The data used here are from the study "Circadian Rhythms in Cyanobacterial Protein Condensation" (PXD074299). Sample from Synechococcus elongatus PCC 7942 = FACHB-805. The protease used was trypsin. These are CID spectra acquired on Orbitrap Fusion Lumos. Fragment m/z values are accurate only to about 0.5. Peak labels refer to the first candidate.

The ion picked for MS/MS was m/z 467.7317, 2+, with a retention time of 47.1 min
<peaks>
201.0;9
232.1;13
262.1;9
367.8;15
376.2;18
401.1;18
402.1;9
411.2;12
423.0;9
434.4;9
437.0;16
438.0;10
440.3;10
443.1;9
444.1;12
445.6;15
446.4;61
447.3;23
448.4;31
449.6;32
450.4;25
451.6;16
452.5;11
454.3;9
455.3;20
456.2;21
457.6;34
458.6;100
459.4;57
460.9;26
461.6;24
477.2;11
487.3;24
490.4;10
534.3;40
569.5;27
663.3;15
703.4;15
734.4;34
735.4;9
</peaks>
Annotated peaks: 201.0 b2; 232.1 y2; 367.8 y8++; 376.2 y4; 401.1 b4; 411.2 y9++; 440.3 b5-H2O; 458.6 precursor-H2O++; 477.2 y5; 534.3 y6; 663.3 y7; 703.4 b8; 734.4 y8; 735.4 y8 M+1
Matches: {"LSAEGTGSGR": 0.99}
Mods: none
Molecular formula: C36H63N13O16
Mass error: -2.9 ppm
Intensity explained: 37%
Bonds covered: 7 of 9
Protein match: Carboxysome shell protein CcmK4 (ccmK4, Q31RK2)
Residues: 103-112
Measured neutral mass: 933.449 Da